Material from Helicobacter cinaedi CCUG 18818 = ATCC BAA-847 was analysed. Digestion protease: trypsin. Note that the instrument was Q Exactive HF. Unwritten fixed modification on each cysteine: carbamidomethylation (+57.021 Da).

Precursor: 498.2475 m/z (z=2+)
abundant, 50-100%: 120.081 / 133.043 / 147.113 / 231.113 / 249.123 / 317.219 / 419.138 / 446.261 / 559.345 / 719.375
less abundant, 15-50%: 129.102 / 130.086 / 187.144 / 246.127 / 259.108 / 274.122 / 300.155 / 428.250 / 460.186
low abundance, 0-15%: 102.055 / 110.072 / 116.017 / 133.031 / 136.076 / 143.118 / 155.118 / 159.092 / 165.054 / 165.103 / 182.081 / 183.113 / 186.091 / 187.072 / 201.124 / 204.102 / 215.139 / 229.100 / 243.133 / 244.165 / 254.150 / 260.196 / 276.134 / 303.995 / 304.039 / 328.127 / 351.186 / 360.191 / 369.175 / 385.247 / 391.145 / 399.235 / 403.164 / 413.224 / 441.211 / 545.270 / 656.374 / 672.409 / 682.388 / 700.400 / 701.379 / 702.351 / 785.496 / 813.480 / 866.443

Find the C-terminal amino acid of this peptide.
Lysine (K)

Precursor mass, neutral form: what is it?
Neutral mass = 2 × (m/z − 1.00728) = 994.480 Da.

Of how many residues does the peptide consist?
Number of residues: 8.

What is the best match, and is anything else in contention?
{"EFCIEGIK": "99%"}

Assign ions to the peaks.
ion	m/z
a1	102.055
immonium F	120.081
y1-H2O	129.102
y1-NH3	130.086
immonium C(cam)	133.043
y1	147.113
internal EG	187.072
internal IE-CO	215.139
internal IE	243.133
internal CI-CO	246.127
a2	249.123
b2-H2O	259.108
y2	260.196
internal CI	274.122
internal IEG	300.155
y3	317.219
y6-H2O^2+	351.186
y6^2+	360.191
internal CIE	403.164
b3-H2O	419.138
y4-H2O	428.250
y4	446.261
internal CIEG	460.186
y5	559.345
y6-NH3	702.351
y6	719.375
y7	866.443

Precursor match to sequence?
Referenced to the computed m/z of 498.2470, the error is +1.1 ppm.

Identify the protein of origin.
Biotin carboxylase (accC, A0AAI8QHF9), residues 414 to 421.